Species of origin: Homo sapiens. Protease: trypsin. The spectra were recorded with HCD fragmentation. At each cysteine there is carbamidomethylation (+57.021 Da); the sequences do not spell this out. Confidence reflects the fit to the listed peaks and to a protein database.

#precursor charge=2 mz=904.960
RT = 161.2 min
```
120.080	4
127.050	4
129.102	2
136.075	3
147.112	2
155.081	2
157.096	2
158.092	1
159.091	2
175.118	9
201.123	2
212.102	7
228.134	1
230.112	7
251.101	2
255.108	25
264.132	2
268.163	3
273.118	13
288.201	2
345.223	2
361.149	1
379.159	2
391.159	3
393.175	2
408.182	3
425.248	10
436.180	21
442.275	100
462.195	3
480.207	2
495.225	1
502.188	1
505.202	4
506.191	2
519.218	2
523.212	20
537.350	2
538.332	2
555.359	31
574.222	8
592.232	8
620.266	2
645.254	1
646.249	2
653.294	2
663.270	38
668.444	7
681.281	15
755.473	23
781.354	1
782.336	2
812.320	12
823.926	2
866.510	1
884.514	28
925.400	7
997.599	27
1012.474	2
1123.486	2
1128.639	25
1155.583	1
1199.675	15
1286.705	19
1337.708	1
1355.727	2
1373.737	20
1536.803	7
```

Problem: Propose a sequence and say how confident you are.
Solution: [Carbamyl]-TQYSSAMLESLLPGIR, probability 99%

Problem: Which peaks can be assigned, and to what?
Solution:
136.075 → imm Y
155.081 → int(PG)
158.092 → y1-17
175.118 → y1
201.123 → int(SL)
251.101 → int(YS)
255.108 → b2-18
268.163 → int(LPG)
273.118 → b2
288.201 → y2
345.223 → y3
361.149 → int(QYS-18)
379.159 → int(QYS)
408.182 → a3
425.248 → y4-17
436.180 → b3
442.275 → y4
505.202 → b4-18
523.212 → b4
538.332 → y5-17
555.359 → y5
592.232 → b5-18
663.270 → b6-18
668.444 → y6
681.281 → b6
755.473 → y7
812.320 → b7
823.926 → y15-18^2
866.510 → y8-18
884.514 → y8
925.400 → b8
997.599 → y9
1128.639 → y10
1199.675 → y11
1286.705 → y12
1355.727 → y13-18
1373.737 → y13
1536.803 → y14

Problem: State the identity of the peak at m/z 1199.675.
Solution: m/z 1199.675 is due to y11, that is, the last 11 residues (AMLESLLPGIR), charge 1+.

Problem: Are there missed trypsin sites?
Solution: No missed sites.